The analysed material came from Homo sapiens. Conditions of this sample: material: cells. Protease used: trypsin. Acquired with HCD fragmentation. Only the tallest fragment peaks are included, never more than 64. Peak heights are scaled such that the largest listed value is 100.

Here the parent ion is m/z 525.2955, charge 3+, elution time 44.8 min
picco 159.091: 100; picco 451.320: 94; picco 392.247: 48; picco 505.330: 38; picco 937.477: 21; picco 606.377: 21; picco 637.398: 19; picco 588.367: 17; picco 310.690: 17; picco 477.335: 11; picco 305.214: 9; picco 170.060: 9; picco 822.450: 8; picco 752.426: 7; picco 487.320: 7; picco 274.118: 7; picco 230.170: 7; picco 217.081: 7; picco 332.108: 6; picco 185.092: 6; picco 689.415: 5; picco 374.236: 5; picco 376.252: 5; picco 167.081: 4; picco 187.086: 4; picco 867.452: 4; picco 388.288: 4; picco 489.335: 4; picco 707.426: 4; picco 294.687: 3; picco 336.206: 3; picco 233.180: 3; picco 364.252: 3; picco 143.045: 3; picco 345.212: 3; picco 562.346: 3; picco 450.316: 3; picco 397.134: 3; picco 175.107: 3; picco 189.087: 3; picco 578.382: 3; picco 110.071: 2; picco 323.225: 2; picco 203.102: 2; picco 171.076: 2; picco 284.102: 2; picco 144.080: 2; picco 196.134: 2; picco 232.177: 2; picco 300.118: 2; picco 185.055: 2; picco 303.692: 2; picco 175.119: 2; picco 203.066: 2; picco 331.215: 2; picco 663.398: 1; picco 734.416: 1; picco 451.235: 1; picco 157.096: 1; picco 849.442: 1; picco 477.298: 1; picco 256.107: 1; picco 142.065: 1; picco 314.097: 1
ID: [+304.2071]-SITTDDWK[+304.2071] (prob. 0.99)
Modifications: a TMTpro tag on the N-terminus and a TMTpro tag on K8
Monoisotopic mass: 1572.8645 Da
Precursor mass error: +0.1 ppm
Intensity explained: 81%
From protein: Leukotriene A-4 hydrolase (LTA4H, P09960)
Observed mass: 1572.865 Da
Interpreted peaks: imm. W at 159.091, internal TT-CO at 175.107, internal TT-H2O at 185.092, internal TD-CO at 189.087, internal TT at 203.102, internal TD at 217.081, cleaved tag at 305.214, y2-NH3++ at 310.690, internal TDD-H2O at 314.097, internal TDD at 332.108, a1+ at 364.252, b1+ at 392.247, y1+ at 451.320, a2+ at 477.335, b2-H2O+ at 487.320, b2+ at 505.330, a3+ at 578.382, b3-H2O+ at 588.367, b3+ at 606.377, y2+ at 637.398, b4-H2O+ at 689.415, b4+ at 707.426, y3-H2O+ at 734.416, y3+ at 752.426, b5+ at 822.450, y4-H2O+ at 849.442, y4+ at 867.452, b6+ at 937.477